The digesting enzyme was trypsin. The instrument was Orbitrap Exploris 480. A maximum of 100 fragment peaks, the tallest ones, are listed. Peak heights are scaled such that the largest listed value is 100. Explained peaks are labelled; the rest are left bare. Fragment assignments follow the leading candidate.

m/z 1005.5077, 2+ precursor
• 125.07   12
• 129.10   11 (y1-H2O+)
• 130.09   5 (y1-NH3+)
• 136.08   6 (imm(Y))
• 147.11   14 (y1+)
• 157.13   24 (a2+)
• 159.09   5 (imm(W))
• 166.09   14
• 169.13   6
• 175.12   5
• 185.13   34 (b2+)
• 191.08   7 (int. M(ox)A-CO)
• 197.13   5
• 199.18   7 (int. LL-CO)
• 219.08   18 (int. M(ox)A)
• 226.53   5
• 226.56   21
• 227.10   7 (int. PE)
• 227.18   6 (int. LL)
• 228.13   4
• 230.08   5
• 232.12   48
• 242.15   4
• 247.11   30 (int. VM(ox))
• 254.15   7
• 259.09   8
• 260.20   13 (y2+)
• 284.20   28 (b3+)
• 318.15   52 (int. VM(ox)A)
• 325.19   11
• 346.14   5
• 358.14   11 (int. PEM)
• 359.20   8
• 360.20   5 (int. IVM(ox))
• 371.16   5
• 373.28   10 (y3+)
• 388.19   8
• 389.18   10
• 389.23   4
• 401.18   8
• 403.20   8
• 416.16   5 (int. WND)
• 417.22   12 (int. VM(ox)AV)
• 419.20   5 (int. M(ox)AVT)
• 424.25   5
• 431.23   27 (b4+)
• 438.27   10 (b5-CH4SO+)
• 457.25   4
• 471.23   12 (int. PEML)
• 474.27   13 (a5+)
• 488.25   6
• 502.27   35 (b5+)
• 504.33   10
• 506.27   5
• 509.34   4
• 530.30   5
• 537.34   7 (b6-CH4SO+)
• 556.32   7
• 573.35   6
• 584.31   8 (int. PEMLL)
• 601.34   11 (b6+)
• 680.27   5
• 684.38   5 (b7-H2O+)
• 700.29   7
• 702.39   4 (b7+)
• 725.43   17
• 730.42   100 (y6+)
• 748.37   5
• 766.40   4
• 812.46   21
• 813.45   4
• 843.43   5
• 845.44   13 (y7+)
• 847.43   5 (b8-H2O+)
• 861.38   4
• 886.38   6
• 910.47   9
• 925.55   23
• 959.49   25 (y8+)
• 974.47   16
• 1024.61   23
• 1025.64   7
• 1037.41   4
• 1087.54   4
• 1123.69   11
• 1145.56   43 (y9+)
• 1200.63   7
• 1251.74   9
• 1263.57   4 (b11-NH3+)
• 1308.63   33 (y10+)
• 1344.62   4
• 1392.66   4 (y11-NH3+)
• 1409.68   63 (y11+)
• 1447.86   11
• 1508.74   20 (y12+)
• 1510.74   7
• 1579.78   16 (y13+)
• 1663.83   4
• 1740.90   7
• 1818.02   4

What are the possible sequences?
AIVM(ox)AVTYWNDPEMLLK (prob. 99%)

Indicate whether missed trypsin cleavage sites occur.
There are none.